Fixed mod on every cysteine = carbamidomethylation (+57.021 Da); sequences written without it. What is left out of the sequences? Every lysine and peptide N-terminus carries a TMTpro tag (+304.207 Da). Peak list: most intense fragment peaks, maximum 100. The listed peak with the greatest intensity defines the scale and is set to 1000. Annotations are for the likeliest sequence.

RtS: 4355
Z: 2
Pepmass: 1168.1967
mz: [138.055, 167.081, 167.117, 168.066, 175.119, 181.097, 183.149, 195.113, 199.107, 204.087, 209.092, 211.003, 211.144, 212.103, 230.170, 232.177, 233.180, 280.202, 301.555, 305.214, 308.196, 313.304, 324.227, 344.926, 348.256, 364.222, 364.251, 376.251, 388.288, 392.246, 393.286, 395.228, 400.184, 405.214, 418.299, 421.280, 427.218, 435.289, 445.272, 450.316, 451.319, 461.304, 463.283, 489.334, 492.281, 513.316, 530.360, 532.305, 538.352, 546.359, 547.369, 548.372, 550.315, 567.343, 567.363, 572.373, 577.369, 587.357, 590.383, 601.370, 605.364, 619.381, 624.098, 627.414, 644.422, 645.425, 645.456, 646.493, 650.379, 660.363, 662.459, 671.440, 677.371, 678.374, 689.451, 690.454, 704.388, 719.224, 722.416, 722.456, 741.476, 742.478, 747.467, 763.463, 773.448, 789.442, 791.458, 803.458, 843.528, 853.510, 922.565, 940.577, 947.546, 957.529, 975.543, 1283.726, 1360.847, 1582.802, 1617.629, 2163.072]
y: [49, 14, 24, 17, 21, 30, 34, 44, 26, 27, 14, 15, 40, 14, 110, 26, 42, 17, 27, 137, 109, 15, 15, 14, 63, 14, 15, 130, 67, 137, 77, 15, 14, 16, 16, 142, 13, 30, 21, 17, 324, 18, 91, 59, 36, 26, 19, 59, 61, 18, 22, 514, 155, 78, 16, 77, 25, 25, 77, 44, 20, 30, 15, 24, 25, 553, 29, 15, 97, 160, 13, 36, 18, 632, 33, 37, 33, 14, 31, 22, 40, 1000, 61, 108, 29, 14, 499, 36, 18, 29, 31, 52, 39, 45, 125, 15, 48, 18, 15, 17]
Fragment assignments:
451.32  y1
548.37  y2
645.43  y3
742.48  y4
843.53  y5
940.58  y6
1360.85  y10
392.25  b1
463.28  b2
550.32  b3
678.37  b4
791.46  b5
975.54  b7
530.36  y2-H2O
627.41  y3-H2O
922.57  y6-H2O
445.27  b2-H2O
532.31  b3-H2O
660.36  b4-H2O
773.45  b5-H2O
957.53  b7-H2O
364.25  a1
435.29  a2
650.38  a4
763.46  a5
947.55  a7
167.12  internal PP-CO
181.10  internal PT-H2O
183.15  internal LP-CO
195.11  internal PP
199.11  internal PT
211.14  internal LP
308.20  internal PPL
324.23  internal PLL
395.23  internal LPSP
421.28  internal PPLL
492.28  internal PSPPL
605.36  internal PSPPLL
619.38  internal PPLLPT
305.21  whole tag
Matches: {"SASQLPSPPLLPTPPPK": 0.99}
Mods: only the fixed ones
Calculated monoisotopic mass: 2334.3808 Da
Bond coverage: 12 of 16
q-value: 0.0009
Organism: Rattus norvegicus
Precursor neutral mass: 2334.379 Da
Order not shown by the fragments: P6-S7, P8-L11

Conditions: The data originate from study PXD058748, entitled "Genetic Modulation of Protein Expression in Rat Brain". Source species: Rattus norvegicus. Experimental condition: material: whole brain. Enzymatic digestion was performed using trypsin. Instrument and fragmentation method: Orbitrap Fusion, HCD.